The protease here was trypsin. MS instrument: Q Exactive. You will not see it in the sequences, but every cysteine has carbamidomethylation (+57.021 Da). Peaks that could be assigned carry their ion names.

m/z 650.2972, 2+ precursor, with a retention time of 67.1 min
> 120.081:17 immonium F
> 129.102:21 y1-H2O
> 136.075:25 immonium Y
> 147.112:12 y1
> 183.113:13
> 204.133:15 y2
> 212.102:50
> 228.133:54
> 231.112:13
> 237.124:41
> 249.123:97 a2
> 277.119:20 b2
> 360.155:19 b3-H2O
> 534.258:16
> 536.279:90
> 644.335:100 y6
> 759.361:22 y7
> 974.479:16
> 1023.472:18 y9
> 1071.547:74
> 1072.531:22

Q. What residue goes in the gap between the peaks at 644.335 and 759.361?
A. A residue mass of 115.027, that of aspartate (D), matches the observed gap of 115.026.

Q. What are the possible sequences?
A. EFTYDPSQQGK
Confidence: firm

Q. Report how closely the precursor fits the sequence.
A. Theory gives m/z 650.2962; the error is then +1.5 ppm.

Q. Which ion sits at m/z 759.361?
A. The peak at m/z 759.361 is y7: the last 7 residues (DPSQQGK), charge 1+.

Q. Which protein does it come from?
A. V-type proton ATPase subunit C (THAPS_29053, B5YNY5, Thalassiosira pseudonana), residues 214 to 224.

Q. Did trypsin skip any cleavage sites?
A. Zero missed sites.